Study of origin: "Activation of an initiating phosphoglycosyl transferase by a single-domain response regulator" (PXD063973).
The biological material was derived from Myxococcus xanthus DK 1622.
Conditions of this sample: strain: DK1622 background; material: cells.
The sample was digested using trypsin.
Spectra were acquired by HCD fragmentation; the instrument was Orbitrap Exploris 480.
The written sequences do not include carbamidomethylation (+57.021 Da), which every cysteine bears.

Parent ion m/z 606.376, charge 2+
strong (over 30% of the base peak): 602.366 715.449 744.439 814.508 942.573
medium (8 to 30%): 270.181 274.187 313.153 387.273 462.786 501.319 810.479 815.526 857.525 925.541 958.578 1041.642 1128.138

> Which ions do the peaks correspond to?
274.19,y2 +VR
387.27,y3 +L
501.32,y4 +N
602.37,y5 +T
715.45,y6 +L
814.51,y7 +V
942.57,y8 +Q
1041.64,y9 +V
270.18,b3 +GLV
925.54,y8-NH3
462.79,y8-H2O²⁺

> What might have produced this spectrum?
GLVQVLTNLVR
Estimated confidence: 0.99

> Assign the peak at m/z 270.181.
What appears at m/z 270.181 is b3, namely the first 3 residues (GLV), charge 1+.

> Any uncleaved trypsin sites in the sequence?
No missed cleavages.

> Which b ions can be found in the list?
b3.

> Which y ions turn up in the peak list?
y2, y3, y4, y5, y6, y7, y8 and y9.